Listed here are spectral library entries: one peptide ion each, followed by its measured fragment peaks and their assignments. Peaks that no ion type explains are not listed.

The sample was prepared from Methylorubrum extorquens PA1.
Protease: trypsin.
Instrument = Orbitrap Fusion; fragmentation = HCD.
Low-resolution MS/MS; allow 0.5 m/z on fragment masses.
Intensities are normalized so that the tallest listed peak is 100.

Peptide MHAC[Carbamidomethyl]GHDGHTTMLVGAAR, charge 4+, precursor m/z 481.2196
```text
(158.11, 9.9) y1-NH3
(175.13, 23.3) y1
(269.05, 32.3) b2
(317.07, 11.6) y3
(340.11, 12.1) b3
(374.20, 100.0) y4
(375.36, 16.7) y4 M+1
(473.27, 67.6) y5
(474.27, 12.2) y5 M+1
(528.98, 9.3) y10++
(586.36, 34.1) y6
(603.39, 19.2) b11++
(659.88, 10.8) b12-H2O++
(669.06, 16.3) b12++
(683.47, 19.2) y13++
```
Confidence: 0.99

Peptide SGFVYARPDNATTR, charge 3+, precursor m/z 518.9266
```text
(120.13, 72.0) imm F
(175.17, 9.1) y1
(292.05, 19.7) b3
(501.30, 42.7) y9++
(562.48, 14.2) y5
(582.82, 77.1) y10++
(632.62, 100.0) y11++
(734.50, 11.8) y13++
(774.43, 9.1) y7
```
Confidence: 0.99

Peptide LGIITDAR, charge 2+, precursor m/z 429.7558
```text
(143.11, 37.1) a2
(157.08, 10.9) y1-H2O
(171.11, 31.4) b2
(175.25, 21.8) y1
(246.14, 100.0) y2
(284.34, 21.9) b3
(462.28, 38.5) y4
(575.41, 63.3) y5
(576.39, 11.9) y5 M+1
(688.46, 16.0) y6
(745.47, 34.4) y7
(746.55, 10.3) y7 M+1
```
Confidence: 0.99